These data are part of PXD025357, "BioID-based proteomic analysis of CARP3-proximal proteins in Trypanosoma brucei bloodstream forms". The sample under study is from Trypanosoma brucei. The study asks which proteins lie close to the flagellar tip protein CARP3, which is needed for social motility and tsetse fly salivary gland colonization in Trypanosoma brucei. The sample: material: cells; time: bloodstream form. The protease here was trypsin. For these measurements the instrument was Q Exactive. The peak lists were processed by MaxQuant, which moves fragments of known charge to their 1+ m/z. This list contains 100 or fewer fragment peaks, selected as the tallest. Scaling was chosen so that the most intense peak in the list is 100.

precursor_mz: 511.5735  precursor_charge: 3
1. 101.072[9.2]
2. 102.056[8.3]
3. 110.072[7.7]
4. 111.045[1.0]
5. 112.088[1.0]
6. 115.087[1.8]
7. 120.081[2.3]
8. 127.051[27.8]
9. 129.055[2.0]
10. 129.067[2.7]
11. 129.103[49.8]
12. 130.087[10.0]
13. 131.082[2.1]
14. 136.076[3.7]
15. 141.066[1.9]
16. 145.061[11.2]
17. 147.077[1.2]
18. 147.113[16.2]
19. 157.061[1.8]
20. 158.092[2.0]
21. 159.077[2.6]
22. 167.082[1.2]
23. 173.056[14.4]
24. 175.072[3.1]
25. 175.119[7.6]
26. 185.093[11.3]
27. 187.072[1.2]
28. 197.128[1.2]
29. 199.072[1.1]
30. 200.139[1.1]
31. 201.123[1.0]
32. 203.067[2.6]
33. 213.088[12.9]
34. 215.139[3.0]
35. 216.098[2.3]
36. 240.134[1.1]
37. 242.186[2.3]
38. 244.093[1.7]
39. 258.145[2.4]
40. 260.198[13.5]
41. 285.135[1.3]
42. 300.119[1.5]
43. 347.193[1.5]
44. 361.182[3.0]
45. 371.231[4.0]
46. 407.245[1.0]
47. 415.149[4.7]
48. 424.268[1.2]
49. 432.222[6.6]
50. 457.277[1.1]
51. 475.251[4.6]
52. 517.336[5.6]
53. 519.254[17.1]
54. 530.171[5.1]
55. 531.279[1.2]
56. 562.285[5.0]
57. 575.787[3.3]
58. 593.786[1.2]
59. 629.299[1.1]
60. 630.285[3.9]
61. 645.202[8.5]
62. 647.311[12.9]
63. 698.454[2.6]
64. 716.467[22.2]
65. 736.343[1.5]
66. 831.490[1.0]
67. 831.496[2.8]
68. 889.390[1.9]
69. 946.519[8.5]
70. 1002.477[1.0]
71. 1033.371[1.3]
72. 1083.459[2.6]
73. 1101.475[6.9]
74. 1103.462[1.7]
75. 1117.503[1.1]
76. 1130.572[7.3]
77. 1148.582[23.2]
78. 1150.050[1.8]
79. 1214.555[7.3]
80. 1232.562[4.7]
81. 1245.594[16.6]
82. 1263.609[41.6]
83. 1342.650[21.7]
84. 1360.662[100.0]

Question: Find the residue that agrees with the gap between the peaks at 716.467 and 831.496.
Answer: The peaks are 115.029 apart, matching aspartate (D) with residue mass 115.027.

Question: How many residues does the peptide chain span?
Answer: A total of 14 residues.

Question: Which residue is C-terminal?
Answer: K, that is, lysine.

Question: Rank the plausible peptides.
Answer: GDPDSDDDAKKELK 0.99

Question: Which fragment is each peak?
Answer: E immonium 102.056, y1-18 129.103, y1-17 130.087, a2 145.061, y1 147.113, int DA-28 159.077, b2 173.056, int DS-28 175.072, int DP-28 185.093, int DA 187.072, int AK 200.139, int DS 203.067, int DP 213.088, int KE-18 240.134, y2-18 242.186, int KE 258.145, y2 260.198, int PDS 300.119, y3-18 371.231, y7-18^2+ 407.245, int DPDS 415.149, int AKKE 457.277, y4 517.336, int PDSDD 530.171, y9^2+ 531.279, int PDSDDD 645.202, y6-18 698.454, y6 716.467, y7 831.496, y8 946.519, y10-18 1130.572, y10 1148.582, y11-18 1245.594, y11 1263.609, y12-18 1342.650, y12 1360.662

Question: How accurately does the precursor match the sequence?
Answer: The computed m/z is 511.5740; the error is therefore -1.0 ppm.

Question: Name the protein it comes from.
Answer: Acidic phosphatase, putative (Tb05.30F7.630, Q57VF1), residues 94 to 107.